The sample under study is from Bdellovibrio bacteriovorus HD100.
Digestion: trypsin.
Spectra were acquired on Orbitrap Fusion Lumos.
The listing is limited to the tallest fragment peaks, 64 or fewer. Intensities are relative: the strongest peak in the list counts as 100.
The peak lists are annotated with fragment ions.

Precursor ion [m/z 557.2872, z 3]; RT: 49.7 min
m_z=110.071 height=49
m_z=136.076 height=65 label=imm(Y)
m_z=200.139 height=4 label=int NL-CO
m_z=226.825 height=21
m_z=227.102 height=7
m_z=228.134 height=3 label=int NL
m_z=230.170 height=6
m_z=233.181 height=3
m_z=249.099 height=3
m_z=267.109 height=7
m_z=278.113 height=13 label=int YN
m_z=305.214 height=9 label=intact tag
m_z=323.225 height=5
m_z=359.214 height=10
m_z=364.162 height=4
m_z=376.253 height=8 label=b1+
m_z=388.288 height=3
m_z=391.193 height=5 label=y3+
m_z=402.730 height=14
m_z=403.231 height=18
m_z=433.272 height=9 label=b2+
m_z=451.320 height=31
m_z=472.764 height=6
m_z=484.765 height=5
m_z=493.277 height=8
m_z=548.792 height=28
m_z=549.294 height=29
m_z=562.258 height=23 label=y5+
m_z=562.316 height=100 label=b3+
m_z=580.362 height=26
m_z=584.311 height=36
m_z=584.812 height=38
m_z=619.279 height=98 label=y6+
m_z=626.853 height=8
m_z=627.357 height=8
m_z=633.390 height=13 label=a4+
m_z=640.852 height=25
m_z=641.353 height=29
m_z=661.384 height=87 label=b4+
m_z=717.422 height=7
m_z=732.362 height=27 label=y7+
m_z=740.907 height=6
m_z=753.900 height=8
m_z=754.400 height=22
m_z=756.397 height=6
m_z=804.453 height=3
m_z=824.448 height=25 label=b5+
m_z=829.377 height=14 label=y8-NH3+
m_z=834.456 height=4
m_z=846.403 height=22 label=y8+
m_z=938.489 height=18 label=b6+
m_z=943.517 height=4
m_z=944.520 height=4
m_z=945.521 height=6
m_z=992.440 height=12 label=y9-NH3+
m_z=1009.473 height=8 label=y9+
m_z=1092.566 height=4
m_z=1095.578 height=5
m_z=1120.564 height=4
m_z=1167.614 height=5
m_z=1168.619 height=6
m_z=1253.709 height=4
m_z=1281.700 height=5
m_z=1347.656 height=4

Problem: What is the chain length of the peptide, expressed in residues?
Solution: Length: 13 residues.

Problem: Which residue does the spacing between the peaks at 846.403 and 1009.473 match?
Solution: A gap of 163.070 fits tyrosine (Y), residue mass 163.063.

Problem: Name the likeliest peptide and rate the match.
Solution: [TMTpro]-AGEVYNLGGNSER - 99%